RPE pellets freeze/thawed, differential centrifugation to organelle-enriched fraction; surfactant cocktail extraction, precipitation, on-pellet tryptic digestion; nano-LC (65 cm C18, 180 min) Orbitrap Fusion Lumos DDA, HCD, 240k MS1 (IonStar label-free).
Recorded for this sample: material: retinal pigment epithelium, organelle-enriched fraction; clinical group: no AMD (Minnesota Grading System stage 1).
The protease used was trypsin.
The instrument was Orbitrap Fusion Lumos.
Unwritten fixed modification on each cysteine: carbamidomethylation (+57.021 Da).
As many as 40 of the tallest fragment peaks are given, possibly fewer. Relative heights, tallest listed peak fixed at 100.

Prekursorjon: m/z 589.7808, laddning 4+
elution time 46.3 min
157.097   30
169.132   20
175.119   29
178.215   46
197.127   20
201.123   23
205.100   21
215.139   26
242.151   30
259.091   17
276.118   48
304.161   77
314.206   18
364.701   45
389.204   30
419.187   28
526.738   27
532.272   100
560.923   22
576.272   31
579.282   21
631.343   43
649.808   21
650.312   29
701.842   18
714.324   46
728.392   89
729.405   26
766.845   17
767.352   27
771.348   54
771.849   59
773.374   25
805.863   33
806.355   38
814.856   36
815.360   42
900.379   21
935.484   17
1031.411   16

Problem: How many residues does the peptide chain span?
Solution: Residue count: 21.

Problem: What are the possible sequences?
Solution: KPSTEGGEEHVFENSPVLDER (very strong, 99%)

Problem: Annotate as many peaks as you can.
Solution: 157.097 b3 2+, 169.132 PV-CO internal, 175.119 y1, 197.127 PV internal, 259.091 EE internal, 304.161 y2, 364.701 y6 2+, 419.187 y3, 526.738 b10 2+, 532.272 y4, 576.272 b11 2+, 631.343 y5, 649.808 b12 2+, 650.312 b12 2+ isotope, 714.324 b13 2+, 728.392 y6, 771.348 b14 2+, 771.849 b14 2+ isotope, 805.863 b15-H2O 2+, 806.355 b15-NH3 2+, 814.856 b15 2+, 815.360 b15 2+ isotope

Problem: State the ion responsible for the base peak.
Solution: m/z 532.272 is due to y4, that is, the last 4 residues (LDER), charge 1+.

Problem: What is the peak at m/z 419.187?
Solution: At m/z 419.187 the ion is y3, which denotes the last 3 residues (DER), charge 1+.